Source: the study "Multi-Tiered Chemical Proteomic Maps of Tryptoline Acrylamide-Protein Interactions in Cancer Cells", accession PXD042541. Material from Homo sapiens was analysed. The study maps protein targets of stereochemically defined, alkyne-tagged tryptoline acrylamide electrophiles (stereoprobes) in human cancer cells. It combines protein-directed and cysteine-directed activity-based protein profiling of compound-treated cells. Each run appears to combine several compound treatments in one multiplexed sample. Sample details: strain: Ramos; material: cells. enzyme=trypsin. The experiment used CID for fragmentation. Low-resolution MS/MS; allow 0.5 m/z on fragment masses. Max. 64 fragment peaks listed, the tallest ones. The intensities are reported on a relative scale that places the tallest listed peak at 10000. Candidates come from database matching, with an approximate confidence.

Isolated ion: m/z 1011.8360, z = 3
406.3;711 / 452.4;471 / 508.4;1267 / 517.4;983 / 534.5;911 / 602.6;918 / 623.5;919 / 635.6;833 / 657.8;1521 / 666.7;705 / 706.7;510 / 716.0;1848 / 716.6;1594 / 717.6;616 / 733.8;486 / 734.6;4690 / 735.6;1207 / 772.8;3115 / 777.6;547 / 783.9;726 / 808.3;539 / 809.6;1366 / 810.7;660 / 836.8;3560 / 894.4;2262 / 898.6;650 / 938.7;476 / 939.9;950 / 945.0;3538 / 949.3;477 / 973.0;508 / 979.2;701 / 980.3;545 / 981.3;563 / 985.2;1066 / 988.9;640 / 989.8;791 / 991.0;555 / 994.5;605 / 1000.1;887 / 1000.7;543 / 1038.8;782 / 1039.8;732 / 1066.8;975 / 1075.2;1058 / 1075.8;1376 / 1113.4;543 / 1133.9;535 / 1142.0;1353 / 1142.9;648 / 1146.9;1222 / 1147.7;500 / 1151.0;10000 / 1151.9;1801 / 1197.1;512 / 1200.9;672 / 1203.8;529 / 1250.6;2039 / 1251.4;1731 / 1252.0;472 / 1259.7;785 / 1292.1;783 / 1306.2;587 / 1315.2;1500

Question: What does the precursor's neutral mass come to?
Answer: Taking the proton mass 1.00728 off the m/z and then multiplying by 3 gives 3032.486 Da.

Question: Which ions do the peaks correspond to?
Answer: 508.4: y2 +GK(tmtpro) | 623.5: y3 +D | 809.6: y4 +W | 938.7: y5 +E | 1203.8: y7 +HQ | 602.6: y7++ | 716.0: y9++ +VQ | 772.8: y10++ +L | 808.3: y11++ +A | 836.8: y12++ +G | 894.4: y13++ +D | 1075.2: y16++ +NFT | 1151.0: y17++ +C(triox) | 1250.6: y19++ +TV | 406.3: b1 +(tmtpro)-T | 534.5: b2 +Q | 635.6: b3 +T | 734.6: b4 +V | 1113.4: b17++ | 517.4: b2-NH3 | 716.6: b4-H2O | 1066.8: y6 or y16-NH3++ | 735.6: b4 M+1 | 810.7: y4 M+1

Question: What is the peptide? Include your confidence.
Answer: {"(tmtpro)-TQTVC(triox)NFTDGALVQHQEWDGK(tmtpro)": "fairly high, 85%", "something unlisted": "very low, 15%"}